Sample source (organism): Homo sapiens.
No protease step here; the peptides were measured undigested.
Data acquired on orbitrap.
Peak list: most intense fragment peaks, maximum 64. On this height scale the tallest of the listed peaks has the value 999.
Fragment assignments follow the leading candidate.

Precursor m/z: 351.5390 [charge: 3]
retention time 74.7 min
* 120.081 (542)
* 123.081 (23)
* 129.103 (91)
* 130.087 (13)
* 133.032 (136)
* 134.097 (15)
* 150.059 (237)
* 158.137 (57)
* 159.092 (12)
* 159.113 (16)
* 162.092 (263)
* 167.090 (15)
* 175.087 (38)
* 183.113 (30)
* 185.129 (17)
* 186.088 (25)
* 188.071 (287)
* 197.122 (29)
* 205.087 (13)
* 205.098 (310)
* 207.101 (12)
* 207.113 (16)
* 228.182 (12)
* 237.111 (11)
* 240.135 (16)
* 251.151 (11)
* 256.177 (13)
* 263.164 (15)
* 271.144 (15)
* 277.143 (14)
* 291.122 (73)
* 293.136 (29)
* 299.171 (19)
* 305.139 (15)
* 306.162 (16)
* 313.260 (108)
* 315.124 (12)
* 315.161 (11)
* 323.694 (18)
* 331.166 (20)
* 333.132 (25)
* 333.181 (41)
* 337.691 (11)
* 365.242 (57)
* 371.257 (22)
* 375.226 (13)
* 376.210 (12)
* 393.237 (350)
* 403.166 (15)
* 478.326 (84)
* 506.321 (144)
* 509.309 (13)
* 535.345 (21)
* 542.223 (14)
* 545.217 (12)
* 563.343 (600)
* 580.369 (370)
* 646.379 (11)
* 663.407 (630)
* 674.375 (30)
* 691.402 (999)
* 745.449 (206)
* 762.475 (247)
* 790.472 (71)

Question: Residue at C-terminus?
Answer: Methionine, symbol M.

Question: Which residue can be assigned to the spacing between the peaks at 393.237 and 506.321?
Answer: For a gap of 113.084, the match is leucine or isoleucine (L/I), with residue mass 113.084.

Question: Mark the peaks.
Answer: {"120.081": "b2-NH3++", "150.059": "y1+", "186.088": "GQ internal", "197.122": "b3++", "228.182": "a2+", "251.151": "HI internal", "256.177": "b2+", "299.171": "IGQ internal", "337.691": "b6-NH3++", "365.242": "a3+", "375.226": "b3-H2O+", "376.210": "b3-NH3+", "393.237": "b3+", "478.326": "a4+", "506.321": "b4+", "535.345": "a5+", "563.343": "b5+", "663.407": "a6+", "674.375": "b6-NH3+", "691.402": "b6+", "762.475": "a7+", "790.472": "b7+"}

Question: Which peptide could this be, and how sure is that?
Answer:
1. RVHIGQVIM | 99%

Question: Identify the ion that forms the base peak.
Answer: The ion b6+ gives the peak at m/z 691.402; it corresponds to the first 6 residues (RVHIGQ), charge 1+.

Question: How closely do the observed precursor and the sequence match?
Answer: Calculated m/z: 351.5393; error: -0.9 ppm.